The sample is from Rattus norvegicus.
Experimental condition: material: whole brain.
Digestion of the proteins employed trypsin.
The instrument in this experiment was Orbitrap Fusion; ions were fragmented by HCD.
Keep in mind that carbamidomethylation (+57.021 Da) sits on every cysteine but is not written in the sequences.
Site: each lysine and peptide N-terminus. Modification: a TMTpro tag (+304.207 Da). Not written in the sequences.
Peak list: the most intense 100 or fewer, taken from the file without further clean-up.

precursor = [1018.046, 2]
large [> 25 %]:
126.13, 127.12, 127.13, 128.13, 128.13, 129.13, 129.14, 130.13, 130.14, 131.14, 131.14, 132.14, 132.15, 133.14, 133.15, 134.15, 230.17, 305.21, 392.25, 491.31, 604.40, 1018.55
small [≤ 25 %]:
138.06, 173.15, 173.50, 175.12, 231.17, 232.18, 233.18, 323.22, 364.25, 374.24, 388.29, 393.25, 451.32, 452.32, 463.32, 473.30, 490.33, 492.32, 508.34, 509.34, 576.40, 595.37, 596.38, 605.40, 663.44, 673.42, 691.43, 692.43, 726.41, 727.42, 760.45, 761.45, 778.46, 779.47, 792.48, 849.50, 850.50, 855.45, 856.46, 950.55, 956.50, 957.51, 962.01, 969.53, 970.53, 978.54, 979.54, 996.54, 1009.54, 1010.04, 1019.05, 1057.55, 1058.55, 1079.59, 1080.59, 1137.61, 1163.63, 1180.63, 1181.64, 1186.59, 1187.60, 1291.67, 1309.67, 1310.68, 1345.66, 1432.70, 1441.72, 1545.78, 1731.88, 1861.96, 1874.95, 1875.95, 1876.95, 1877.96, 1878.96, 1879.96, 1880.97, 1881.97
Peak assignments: 451.32: y1 +K | 508.34: y2 +G | 595.37: y3 +S | 726.41: y4 +M | 855.45: y5 +E | 956.50: y6 +T | 1057.55: y7 +T | 1186.59: y8 +E | 392.25: b1 +S | 491.31: b2 +V | 604.40: b3 +L | 691.43: b4 +S | 778.46: b5 +S | 849.50: b6 +A | 978.54: b7 +E | 1079.59: b8 +T | 1180.63: b9 +T | 1309.67: b10 +E | 490.33: y2-H2O | 473.30: b2-H2O | 673.42: b4-H2O | 760.45: b5-H2O | 1291.67: b10-H2O | 364.25: a1 | 463.32: a2 | 576.40: a3 | 663.44: a4 | 950.55: a7 | 1009.54: precursor-NH3^2+ | 305.21: tag ion | 126.13: reporter | 127.12: reporter | 127.13: reporter | 128.13: reporter | 128.13: reporter | 129.13: reporter | 129.14: reporter | 130.13: reporter | 130.14: reporter | 131.14: reporter | 131.14: reporter | 132.14: reporter | 132.15: reporter | 133.14: reporter | 133.15: reporter | 134.15: reporter | 393.25: b1 isotope | 452.32: y1 isotope | 492.32: b2 isotope | 509.34: y2 isotope | 596.38: y3 isotope | 605.40: b3 isotope | 692.43: b4 isotope | 727.42: y4 isotope | 761.45: b5-H2O isotope | 779.47: b5 isotope | 850.50: b6 isotope | 856.46: y5 isotope | 957.51: y6 isotope | 979.54: b7 isotope | 1010.04: precursor-NH3^2+ isotope | 1080.59: b8 isotope | 1181.64: b9 isotope | 1187.60: y8 isotope | 1310.68: b10 isotope
Candidates:
  SVLSSAETTEMSGK - 0.99
Modified residues: only the fixed ones
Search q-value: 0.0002
Protein's organism: Rattus norvegicus
Observed mass: 2034.077 Da
Stretches of unproven order: none